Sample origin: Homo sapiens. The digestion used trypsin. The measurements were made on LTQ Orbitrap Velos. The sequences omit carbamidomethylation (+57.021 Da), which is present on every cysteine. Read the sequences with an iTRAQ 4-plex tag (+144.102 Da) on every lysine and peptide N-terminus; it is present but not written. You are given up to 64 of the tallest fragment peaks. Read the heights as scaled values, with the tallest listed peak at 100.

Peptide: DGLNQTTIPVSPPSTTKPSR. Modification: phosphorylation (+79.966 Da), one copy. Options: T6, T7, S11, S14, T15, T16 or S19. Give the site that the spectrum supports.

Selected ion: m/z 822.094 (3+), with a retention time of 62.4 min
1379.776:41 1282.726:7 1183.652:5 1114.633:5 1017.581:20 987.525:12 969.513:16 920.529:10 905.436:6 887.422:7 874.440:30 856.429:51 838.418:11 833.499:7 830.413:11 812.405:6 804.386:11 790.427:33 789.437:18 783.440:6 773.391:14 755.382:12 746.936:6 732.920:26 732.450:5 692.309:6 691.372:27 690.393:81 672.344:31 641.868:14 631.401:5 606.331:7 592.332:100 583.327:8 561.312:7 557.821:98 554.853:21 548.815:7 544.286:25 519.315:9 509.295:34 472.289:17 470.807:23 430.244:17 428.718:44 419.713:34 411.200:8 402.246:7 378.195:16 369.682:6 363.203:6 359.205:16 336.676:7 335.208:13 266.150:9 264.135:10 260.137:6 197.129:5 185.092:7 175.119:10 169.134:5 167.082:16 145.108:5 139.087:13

Localized to S11: DGLNQTTIPVS[Phospho]PPSTTKPSR. A modification at S11 accounts for y8++ at 509.295, y9++ at 557.821 and y8 at 1017.581, whereas one at S14 does not. The ion evidence from b7 at 874.440 and b8 at 987.525 matches a modified S11 and not a modification on T7. When tested against y8++ at 509.295, y9++ at 557.821 and y8 at 1017.581, the placement at S11 holds and the placement at T15 does not.

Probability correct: 0.99
Annotated peaks:
m/z 145.11: whole tag
m/z 167.08: internal PS-H2O
m/z 169.13: internal PV-CO
m/z 175.12: y1
m/z 185.09: internal PS
m/z 197.13: internal PV
m/z 260.14: b1
m/z 359.21: y3
m/z 402.25: a3
m/z 430.24: b3
m/z 509.30: y8++
m/z 544.29: b4
m/z 548.82: y9-H2O++
m/z 557.82: y9++
m/z 592.33: y10-H3PO4++
m/z 631.40: y4
m/z 641.87: y11-H3PO4++
m/z 672.34: b5
m/z 690.39: y12-H3PO4++
m/z 732.45: y5
m/z 746.94: y13-H3PO4++
m/z 755.38: b6-H2O
m/z 773.39: b6
m/z 789.44: prec-H3PO4+++
m/z 833.50: y6
m/z 856.43: b7-H2O
m/z 874.44: b7
m/z 920.53: y7
m/z 969.51: b8-H2O
m/z 987.53: b8
m/z 1017.58: y8
m/z 1114.63: y9
m/z 1183.65: b10
m/z 1282.73: y11-H3PO4
m/z 1379.78: y12-H3PO4